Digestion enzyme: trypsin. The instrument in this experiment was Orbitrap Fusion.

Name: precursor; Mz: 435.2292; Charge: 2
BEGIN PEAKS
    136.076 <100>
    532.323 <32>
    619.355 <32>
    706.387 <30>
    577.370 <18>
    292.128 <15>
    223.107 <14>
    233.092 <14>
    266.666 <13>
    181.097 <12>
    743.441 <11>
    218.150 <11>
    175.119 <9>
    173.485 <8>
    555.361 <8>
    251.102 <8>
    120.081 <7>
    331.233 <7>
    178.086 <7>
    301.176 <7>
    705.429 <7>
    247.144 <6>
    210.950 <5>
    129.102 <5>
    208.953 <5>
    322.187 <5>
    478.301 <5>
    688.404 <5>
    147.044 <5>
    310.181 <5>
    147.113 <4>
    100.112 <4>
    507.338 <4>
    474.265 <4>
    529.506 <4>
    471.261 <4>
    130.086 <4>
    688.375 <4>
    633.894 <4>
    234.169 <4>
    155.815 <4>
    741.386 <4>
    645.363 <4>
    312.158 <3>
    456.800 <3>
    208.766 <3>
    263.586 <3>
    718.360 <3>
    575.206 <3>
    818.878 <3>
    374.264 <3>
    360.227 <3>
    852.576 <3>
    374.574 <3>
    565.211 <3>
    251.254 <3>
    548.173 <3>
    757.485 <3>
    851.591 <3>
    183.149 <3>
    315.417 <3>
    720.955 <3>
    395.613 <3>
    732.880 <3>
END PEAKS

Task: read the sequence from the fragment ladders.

Precursor m/z 435.2292 at 2+ works out to 868.444 Da neutral mass.

y ladder, starting at 19.018 for water plus a proton, read from the C-terminus:
y1 175.119: +156.101 = R
y2 322.187: +147.068 = F
y4 532.323: +210.136 = possibly L/I + P
y5 619.355: +87.032 = S
y6 706.387: +87.032 = S
Taking the last y ion from MH+ leaves 163.06 = Y

These steps get as far as YSS[210.136]FR, leaving the gaps open.

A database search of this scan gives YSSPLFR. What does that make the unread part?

210.136: PL, 210.137 by calculation
Its calculated mass is 868.444 Da, and the precursor gives 868.444.

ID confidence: secure
Labelled peaks: 120.081 Imm-F; 136.076 Imm-Y; 175.119 y1; 223.107 a2; 233.092 b2-H2O; 251.102 b2; 266.666 y4++; 301.176 y5-H2O++; 310.181 y5++; 322.187 y2; 532.323 y4; 619.355 y5; 688.375 y6-H2O; 706.387 y6
Another precursor seems to contribute: YQVFLAK (2+, m/z 434.75): 147.113 y1; 218.150 y2; 292.128 b2; 331.233 y3; 478.301 y4; 577.370 y5; 705.429 y6